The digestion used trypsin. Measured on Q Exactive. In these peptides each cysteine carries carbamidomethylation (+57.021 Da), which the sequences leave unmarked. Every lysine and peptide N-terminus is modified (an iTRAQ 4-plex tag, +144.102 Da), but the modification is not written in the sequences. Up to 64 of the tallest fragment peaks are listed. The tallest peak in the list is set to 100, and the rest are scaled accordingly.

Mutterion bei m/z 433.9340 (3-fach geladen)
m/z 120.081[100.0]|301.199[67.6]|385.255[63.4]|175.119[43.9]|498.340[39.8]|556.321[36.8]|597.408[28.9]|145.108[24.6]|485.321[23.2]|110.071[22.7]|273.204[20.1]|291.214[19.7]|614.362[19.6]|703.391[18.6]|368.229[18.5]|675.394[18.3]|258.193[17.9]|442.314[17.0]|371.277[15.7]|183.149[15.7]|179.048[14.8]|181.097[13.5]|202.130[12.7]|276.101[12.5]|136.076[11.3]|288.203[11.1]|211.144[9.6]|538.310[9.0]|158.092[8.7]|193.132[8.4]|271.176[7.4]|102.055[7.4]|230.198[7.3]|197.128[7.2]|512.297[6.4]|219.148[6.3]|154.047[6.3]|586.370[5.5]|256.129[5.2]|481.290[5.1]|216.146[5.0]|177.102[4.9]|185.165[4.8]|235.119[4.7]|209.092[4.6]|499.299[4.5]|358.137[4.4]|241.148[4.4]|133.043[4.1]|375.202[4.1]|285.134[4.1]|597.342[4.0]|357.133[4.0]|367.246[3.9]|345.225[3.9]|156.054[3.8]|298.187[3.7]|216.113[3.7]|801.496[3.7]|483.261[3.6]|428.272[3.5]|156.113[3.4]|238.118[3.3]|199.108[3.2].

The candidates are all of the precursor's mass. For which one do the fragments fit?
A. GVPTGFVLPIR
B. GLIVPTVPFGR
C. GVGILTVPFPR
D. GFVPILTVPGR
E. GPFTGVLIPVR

Which one? A, GVPTGFVLPIR. b and y ions that find a matching peak: 12 for A, 2 for B, 3 for C, 2 for D and 4 for E.

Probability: 0.99
Fragment matches: 175.119 is y1, 288.203 is y2, 385.255 is y3, 193.132 is y3^2, 498.340 is y4, 597.408 is y5, 801.496 is y7, 202.130 is b1, 301.199 is b2, 499.299 is b4, 556.321 is b5, 703.391 is b6, 158.092 is y1-NH3, 271.176 is y2-NH3, 367.246 is y3-H2O, 368.229 is y3-NH3, 481.290 is b4-H2O, 538.310 is b5-H2O, 273.204 is a2, 675.394 is a6, 181.097 is PT-H2O internal, 183.149 is LP-CO internal, 197.128 is VP internal, 199.108 is PT internal, 211.144 is LP internal, 238.118 is PTG-H2O internal, 256.129 is PTG internal, 120.081 is immonium F, 145.108 is tag ion